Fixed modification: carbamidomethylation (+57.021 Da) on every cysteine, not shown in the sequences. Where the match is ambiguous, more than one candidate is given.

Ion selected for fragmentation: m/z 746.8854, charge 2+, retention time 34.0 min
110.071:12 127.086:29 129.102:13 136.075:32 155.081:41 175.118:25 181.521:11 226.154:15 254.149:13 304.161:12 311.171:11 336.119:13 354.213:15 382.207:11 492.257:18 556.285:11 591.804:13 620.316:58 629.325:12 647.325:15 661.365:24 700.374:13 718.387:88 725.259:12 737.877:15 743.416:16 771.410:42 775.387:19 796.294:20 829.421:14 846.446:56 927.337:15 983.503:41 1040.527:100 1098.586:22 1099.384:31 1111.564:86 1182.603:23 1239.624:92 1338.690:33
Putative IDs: {"GPVGAAGHQGPFLER": 0.99}
Modifications: none
Elemental formula: C66H101N21O19
Monoisotopic mass: 1491.7583 Da
Mass error: -1.3 ppm
Explained intensity: 79%
Backbone bonds with an ion: 11 of 14
Protein's organism: Toxoplasma gondii
Peak identities: imm H 110.071 | a2+ 127.086 | b2+ 155.081 | y1+ 175.118 | a3+ 226.154 | b3+ 254.149 | y2+ 304.161 | b4+ 311.171 | a5+ 354.213 | b5+ 382.207 | y8++ 492.257 | y10++ 556.285 | y11++ 591.804 | y12++ 620.316 | b8+ 647.325 | y5+ 661.365 | y6-H2O+ 700.374 | y6+ 718.387 | p-H2O++ 737.877 | b9+ 775.387 | y7-NH3+ 829.421 | y7+ 846.446 | y8+ 983.503 | y9+ 1040.527 | y10+ 1111.564 | y11+ 1182.603 | y12+ 1239.624 | y13+ 1338.690

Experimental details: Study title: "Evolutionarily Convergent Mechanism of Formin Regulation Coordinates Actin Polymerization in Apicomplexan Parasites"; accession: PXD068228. Species: Toxoplasma gondii ME49. Sample details: strain: ME49; extract: in-gel tryptic digest. The proteins had been digested by trypsin. Acquisition was done on Orbitrap Eclipse.